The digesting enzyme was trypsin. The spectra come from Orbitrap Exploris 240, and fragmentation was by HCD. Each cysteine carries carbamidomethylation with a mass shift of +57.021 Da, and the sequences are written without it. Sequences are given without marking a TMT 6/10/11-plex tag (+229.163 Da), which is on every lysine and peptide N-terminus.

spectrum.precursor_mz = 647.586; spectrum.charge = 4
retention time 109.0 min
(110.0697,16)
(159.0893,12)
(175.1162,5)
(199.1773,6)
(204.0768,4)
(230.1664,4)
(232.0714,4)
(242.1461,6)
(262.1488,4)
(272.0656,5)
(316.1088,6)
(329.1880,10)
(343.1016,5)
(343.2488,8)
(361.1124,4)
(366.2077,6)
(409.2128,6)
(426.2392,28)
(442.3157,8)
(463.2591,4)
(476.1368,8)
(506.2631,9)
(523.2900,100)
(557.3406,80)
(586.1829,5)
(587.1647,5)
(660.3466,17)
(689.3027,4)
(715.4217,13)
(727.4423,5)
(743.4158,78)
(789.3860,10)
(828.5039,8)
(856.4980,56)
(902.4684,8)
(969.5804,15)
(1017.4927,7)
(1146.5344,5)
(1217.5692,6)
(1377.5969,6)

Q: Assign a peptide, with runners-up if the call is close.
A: LVDWIILQCAEDIEHPPPGR
Reliability: high

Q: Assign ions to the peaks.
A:
mz,ion
523.2900,y5
557.3406,b3
743.4158,b4
856.4980,b5
426.2392,y4
660.3466,y6
110.0697,immonium H
969.5804,b6
715.4217,a4
159.0893,immonium W
789.3860,y7
329.1880,y3
506.2631,y5-NH3
828.5039,a5
902.4684,y8
476.1368,int(CAED)
343.2488,b1
442.3157,b2
1017.4927,y9
242.1461,int(LQ)
409.2128,y4-NH3
1377.5969,y12
1217.5692,y11
316.1088,int(AED)
343.1016,int(CAE-H2O)
1146.5344,y10
175.1162,y1
204.0768,int(CA-CO)
232.0714,int(CA)
230.1664,tag ion
361.1124,int(CAE)
262.1488,y5 2+
689.3027,y12 2+

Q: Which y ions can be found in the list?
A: y1, y3, y4, y5, y6, y7, y8, y9, y10, y11 and y12.

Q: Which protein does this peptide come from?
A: Transgelin-3 (Tagln3, Q9R1Q8), residues 30 to 49 (other genes whose proteins hold it: 1).

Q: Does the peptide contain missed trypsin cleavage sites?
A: The peptide contains none.